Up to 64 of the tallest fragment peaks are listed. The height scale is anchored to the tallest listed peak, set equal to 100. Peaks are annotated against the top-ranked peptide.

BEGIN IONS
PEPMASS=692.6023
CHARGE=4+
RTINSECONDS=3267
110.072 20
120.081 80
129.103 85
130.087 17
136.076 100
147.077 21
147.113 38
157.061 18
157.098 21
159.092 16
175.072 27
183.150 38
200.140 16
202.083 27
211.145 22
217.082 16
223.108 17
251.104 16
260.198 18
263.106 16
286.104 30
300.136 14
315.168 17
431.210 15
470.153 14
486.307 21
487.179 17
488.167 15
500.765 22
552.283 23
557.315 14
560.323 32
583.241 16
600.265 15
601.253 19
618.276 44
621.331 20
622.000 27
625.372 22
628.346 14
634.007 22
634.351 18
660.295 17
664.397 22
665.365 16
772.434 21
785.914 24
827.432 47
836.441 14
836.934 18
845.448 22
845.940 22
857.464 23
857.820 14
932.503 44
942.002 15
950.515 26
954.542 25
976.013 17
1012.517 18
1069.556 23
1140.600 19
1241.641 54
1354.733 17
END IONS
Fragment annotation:
147.11  y1 +K
260.20  y2 +I
625.37  y5 +HDI
954.54  y8 +SEL
1069.56  y9 +D
1140.60  y10 +A
1241.64  y11 +T
621.33  y11^2
1354.73  y12 +I
845.45  y15^2 +TSF
950.52  y17^2 +PL
634.01  y17^3
175.07  b2 +SS
618.28  b6
129.10  y1-H2O
130.09  y1-NH3
785.91  y14-H2O^2
836.44  y15-H2O^2
836.93  y15-NH3^2
942.00  y17-NH3^2
157.06  b2-H2O
286.10  b3-H2O
487.18  b5-H2O
488.17  b5-NH3
600.27  b6-H2O
601.25  b6-NH3
147.08  a2
183.15  PL-CO internal
202.08  SN internal
211.15  PL internal
217.08  SE internal
223.11  YS-CO internal
251.10  YS internal
315.17  SNI internal
110.07  H immonium
120.08  F immonium
136.08  Y immonium
Candidate peptides:
* SSESNIYSPLTSFITADSELHDIIK | confident
Modifications: none | Formula: C122H191N29O44 | Error: +7.3 ppm | Matched intensity: 65% | Bonds covered: 12 of 24 | Source protein: Probable methyltransferase-like protein 25 (METTL25, Q8N6Q8) | Residues: 350-374 | Species: Homo sapiens | Observed mass: 2766.380 Da

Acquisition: Organism: Homo sapiens. Enzyme used for proteolysis: trypsin. Fragmentation was done with HCD.